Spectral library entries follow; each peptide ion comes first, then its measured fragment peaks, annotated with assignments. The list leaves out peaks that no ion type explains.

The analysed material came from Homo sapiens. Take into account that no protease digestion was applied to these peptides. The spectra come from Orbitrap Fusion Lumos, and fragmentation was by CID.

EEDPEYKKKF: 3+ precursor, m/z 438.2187
BEGIN PEAKS
213.087; 4% internal-DP
227.102; 1% internal-PE
241.082; 17% b2-H2O
356.109; 23% b3-H2O
357.220; 8% y5++
421.743; 3% y6++
470.268; 100% y7++
518.777; 3% y8-H2O++
527.782; 31% y8++
565.279; 2% b9-H2O++
565.784; 3% b9-H2O++ iso1
574.285; 8% b9++
713.433; 1% y5
END PEAKS
How sure: near certain

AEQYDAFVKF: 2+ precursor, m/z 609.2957
BEGIN PEAKS
294.181; 38% y2
375.239; 11% y3-H2O
393.249; 4% y3
509.254; 14% y8++
526.757; 4% b9++
678.275; 19% b6
726.388; 4% y6
825.336; 4% b7
889.449; 5% y7
906.394; 6% b8-H2O
924.408; 100% b8
1017.502; 11% y8
1052.512; 20% b9
END PEAKS
How sure: near certain

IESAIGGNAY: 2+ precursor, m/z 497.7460
BEGIN PEAKS
182.081; 18% y1
215.139; 1% a2
243.134; 3% b2
253.118; 4% y2
300.130; 14% internal-GGNA
367.162; 1% y3
383.194; 9% b4-H2O
401.203; 8% b4
424.181; 6% y4
464.175; 6% y5-NH3
481.204; 100% y5
514.287; 77% b5
571.309; 8% b6
594.287; 11% y6
628.330; 1% b7
665.325; 3% y7
734.346; 4% y8-H2O
742.372; 4% b8
796.384; 1% b9-NH3
813.411; 38% b9
END PEAKS
How sure: near certain

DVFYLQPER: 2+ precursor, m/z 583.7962
BEGIN PEAKS
187.107; 12% a2
215.103; 11% b2
362.170; 28% b3
401.214; 100% y3
476.748; 80% y7++
497.240; 3% a4
525.234; 29% b4
529.272; 74% y4
552.283; 7% internal-FYLQ
620.306; 3% b5-H2O
638.317; 57% b5
642.357; 57% y5
748.361; 2% b6-H2O
766.377; 53% b6
805.420; 42% y6
952.489; 37% y7
992.471; 3% b8
END PEAKS
How sure: near certain